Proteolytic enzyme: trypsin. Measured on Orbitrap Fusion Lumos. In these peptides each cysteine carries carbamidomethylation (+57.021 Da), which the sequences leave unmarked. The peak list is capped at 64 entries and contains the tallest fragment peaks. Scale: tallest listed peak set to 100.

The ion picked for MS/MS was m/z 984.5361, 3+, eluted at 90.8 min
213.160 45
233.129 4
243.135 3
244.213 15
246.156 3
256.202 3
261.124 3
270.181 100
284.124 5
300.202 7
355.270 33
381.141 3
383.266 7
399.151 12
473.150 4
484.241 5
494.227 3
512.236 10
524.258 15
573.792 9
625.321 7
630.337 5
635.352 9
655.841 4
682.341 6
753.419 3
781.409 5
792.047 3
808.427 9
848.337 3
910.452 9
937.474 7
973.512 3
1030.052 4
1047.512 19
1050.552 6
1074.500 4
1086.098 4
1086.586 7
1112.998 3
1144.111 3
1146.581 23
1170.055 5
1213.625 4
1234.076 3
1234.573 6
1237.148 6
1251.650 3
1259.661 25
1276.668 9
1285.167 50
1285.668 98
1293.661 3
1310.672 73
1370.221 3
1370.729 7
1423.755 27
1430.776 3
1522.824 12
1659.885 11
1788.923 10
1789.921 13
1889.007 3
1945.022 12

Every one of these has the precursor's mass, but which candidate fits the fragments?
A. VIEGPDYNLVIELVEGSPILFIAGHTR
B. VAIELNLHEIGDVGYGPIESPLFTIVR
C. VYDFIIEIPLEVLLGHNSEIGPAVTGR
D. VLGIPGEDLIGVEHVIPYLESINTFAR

D: VLGIPGEDLIGVEHVIPYLESINTFAR.

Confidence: 99%
Matched peaks:
  246.156 y2
  808.427 y7
  937.474 y8
  1050.552 y9
  1213.625 y10
  1310.672 y11
  655.841 y11^2
  1423.755 y12
  1522.824 y13
  1659.885 y14
  1788.923 y15
  1945.022 y17
  1086.098 y19^2
  1285.167 y23^2
  1370.221 y25^2
  213.160 b2
  270.181 b3
  383.266 b4
  781.409 b8
  355.270 a4
  753.419 a8
  233.129 internal PY-28
  243.135 internal LE
  261.124 internal PY
  284.124 internal PGE
  399.151 internal PGED
  512.236 internal PGEDL
  625.321 internal PGEDLI
  1285.668 y23^2 isotope
  1370.729 y25^2 isotope
  1789.921 y15 isotope